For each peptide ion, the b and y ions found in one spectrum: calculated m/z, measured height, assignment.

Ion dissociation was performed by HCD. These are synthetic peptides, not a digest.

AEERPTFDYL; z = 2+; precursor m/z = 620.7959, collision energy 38
132.102=16 [y1]
201.087=9 [b2]
295.165=11 [y2]
330.130=1 [b3]
486.231=18 [b4]
684.331=6 [b6]
831.400=4 [b7]
946.427=100 [b8]
1040.505=3 [y8]
1109.490=3 [b9]

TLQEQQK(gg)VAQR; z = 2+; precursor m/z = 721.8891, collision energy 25
175.119=25 [y1]
215.139=21 [b2]
303.178=28 [y2]
343.198=19 [b3]
374.215=73 [y3]
473.283=55 [y4]
600.299=17 [b5]
614.823=100 [y9++]
715.421=46 [y5]
728.357=21 [b6]
843.480=53 [y6]
970.495=31 [b7]
971.538=76 [y7]
1069.564=45 [b8]
1100.581=100 [y8]
1140.601=13 [b9]
1228.639=27 [y9]
1268.659=18 [b10]

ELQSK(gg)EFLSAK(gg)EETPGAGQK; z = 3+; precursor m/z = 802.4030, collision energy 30
147.113=8 [y1]
243.134=9 [b2]
275.171=4 [y2]
332.193=14 [y3]
371.193=10 [b3]
403.230=6 [y4]
458.225=5 [b4]
460.251=4 [y5]
557.304=100 [y6]
579.791=36 [y10++]
615.310=21 [y11++]
658.352=37 [y7]
658.826=22 [y12++]
700.362=4 [b5]
715.368=8 [y13++]
787.394=44 [y8]
788.902=7 [y14++]
829.405=5 [b6]
853.423=9 [y15++]
916.437=75 [y9]
974.492=13 [y16++]
976.473=7 [b7]
1018.008=29 [y17++]
1082.037=6 [y18++]
1089.557=6 [b8]
1158.575=20 [y10]
1229.612=15 [y11]
1247.627=5 [b10]
1316.644=18 [y12]

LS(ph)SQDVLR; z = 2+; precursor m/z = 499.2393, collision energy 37
175.119=74 [y1]
281.090=6 [b2]
288.203=34 [y2]
315.682=2 [y5++]
387.271=100 [y3]
502.298=85 [y4]
630.357=34 [y5]
717.389=40 [y6]
884.387=3 [y7]

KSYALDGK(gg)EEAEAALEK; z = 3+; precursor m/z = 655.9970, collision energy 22
147.113=31 [y1]
276.155=20 [y2]
389.239=18 [y3]
450.235=19 [b4]
460.277=15 [y4]
489.256=30 [b8++]
531.314=21 [y5]
553.777=53 [b9++]
563.319=37 [b5]
618.299=66 [b10++]
644.823=55 [y11++]
653.817=30 [b11++]
660.356=43 [y6]
678.346=67 [b6]
702.336=24 [y12++]
718.339=11 [b12++]
731.393=49 [y7]
735.367=20 [b7]
753.857=17 [b13++]
758.878=12 [y13++]
789.376=28 [b14++]
794.397=23 [y14++]
845.918=100 [b15++]
860.436=61 [y8]
875.928=26 [y15++]
910.439=32 [b16++]
919.444=68 [y16++]
989.479=51 [y9]